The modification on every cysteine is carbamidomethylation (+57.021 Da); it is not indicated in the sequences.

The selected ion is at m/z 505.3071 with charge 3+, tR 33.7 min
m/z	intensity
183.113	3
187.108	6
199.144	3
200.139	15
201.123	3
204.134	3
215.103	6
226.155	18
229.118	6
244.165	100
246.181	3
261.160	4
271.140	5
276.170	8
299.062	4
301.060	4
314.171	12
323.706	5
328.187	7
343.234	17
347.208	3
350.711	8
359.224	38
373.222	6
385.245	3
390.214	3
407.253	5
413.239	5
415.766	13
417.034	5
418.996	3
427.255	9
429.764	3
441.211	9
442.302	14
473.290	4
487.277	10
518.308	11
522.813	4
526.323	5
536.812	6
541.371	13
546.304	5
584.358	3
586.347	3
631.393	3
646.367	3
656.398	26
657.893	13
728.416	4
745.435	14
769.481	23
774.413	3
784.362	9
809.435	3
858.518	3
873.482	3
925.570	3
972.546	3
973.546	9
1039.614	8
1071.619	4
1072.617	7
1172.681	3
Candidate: AKFKNGVLDVVVPK [99%]
Elemental formula: C71H120N18O18 | Mass error: -2.2 ppm | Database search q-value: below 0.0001 | From protein: Putative heat shock protein (CTHT_0042100, G0SAF6) | Organism: Chaetomium thermophilum
Fragment matches:
183.113	3	b2-NH3
187.108	6	internal-DV-CO
199.144	3	internal-VV
200.139	15	b2
201.123	3	internal-LD-CO
204.134	3	n/a
215.103	6	internal-DV
226.155	18	y2-H2O
229.118	6	internal-LD
244.165	100	y2
246.181	3	n/a
261.160	4	n/a
271.140	5	internal-NGV
276.170	8	internal-KF
299.062	4	n/a
301.060	4	n/a
314.171	12	internal-DVV
323.706	5	n/a
328.187	7	internal-VLD
343.234	17	y3
347.208	3	b3
350.711	8	n/a
359.224	38	n/a
373.222	6	b7(2+)
385.245	3	y7(2+)
390.214	3	internal-FKN
407.253	5	n/a
413.239	5	internal-DVVV
415.766	13	n/a
417.034	5	n/a
418.996	3	n/a
427.255	9	internal-VLDV
429.764	3	b8(2+)
441.211	9	n/a
442.302	14	y4
473.290	4	n/a
487.277	10	b9(2+)
518.308	11	internal-KFKN
522.813	4	n/a
526.323	5	n/a
536.812	6	b10(2+)
541.371	13	y5
546.304	5	n/a
584.358	3	y11(2+)
586.347	3	b11(2+)
631.393	3	n/a
646.367	3	b6
656.398	26	y6
657.893	13	y12(2+)
728.416	4	b7-NH3
745.435	14	b7
769.481	23	y7
774.413	3	n/a
784.362	9	n/a
809.435	3	n/a
858.518	3	b8
873.482	3	n/a
925.570	3	y9
972.546	3	n/a
973.546	9	b9
1039.614	8	y10
1071.619	4	n/a
1072.617	7	b10
1172.681	3	n/a

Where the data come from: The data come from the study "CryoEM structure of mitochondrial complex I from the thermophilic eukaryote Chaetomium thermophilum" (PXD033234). Derived from Thermochaetoides thermophila. Conditions of this sample: material: purified mitochondrial complex I. The protease used was trypsin. Precursors were fragmented using HCD; instrument: Orbitrap Fusion Lumos.